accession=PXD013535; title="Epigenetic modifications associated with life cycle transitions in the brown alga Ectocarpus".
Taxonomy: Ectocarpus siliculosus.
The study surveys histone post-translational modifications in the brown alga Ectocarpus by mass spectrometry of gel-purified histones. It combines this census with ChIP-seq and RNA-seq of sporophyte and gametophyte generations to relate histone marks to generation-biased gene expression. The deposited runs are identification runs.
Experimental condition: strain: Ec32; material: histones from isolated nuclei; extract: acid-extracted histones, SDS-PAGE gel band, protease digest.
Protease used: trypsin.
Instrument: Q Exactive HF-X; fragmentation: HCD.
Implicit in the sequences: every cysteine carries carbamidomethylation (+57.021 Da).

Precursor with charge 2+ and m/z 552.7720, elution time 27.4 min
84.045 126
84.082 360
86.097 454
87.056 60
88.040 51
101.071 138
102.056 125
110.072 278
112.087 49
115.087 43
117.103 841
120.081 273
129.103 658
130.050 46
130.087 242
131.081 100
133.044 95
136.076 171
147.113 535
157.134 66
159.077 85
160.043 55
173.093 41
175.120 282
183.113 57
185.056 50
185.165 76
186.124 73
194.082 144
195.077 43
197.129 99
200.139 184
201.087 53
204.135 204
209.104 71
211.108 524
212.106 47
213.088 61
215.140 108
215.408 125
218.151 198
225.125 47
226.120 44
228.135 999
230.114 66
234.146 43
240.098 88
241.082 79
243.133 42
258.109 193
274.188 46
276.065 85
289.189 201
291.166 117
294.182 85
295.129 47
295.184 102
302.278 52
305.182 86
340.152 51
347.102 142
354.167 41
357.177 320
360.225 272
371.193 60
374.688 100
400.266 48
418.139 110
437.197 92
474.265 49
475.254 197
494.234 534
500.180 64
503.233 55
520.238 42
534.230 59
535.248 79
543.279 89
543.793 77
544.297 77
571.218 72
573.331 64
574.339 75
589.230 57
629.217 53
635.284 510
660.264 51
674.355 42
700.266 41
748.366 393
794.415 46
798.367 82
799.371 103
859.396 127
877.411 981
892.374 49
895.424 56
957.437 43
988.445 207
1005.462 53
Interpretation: VQEICDAAAK, high, 99%
Elemental formula: C45H77N13O17S; Monoisotopic mass: 1103.5281 Da; Mass error: +1.2 ppm; Bonds covered: 9 of 9; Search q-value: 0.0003; Residues the ladder does not order: none
Ions assigned:
m/z 84.045: immonium E-H2O
m/z 84.082: immonium K-NH3
m/z 86.097: immonium L/I
m/z 88.040: immonium D
m/z 101.071: immonium Q
m/z 102.056: immonium E
m/z 129.103: y1-H2O+
m/z 130.087: y1-NH3+
m/z 133.044: immonium C(cam)
m/z 147.113: y1+
m/z 200.139: a2+
m/z 211.108: b2-NH3+
m/z 215.140: int(EI-CO)
m/z 218.151: y2+
m/z 225.125: int(EI-H2O)
m/z 228.135: b2+
m/z 230.114: int(QE-CO)
m/z 240.098: int(QE-H2O)
m/z 243.133: int(EI)
m/z 258.109: int(QE)
m/z 276.065: int(CD)
m/z 289.189: y3+
m/z 340.152: b3-NH3+
m/z 347.102: int(CDA)
m/z 357.177: b3+
m/z 360.225: y4+
m/z 371.193: int(QEI)
m/z 374.688: y7++
m/z 418.139: int(CDAA)
m/z 475.254: y5+
m/z 494.234: y9-H2O++
m/z 503.233: y9++
m/z 635.284: y6+
m/z 748.366: y7+
m/z 859.396: y8-H2O+
m/z 877.411: y8+
m/z 988.445: y9-NH3+
m/z 1005.462: y9+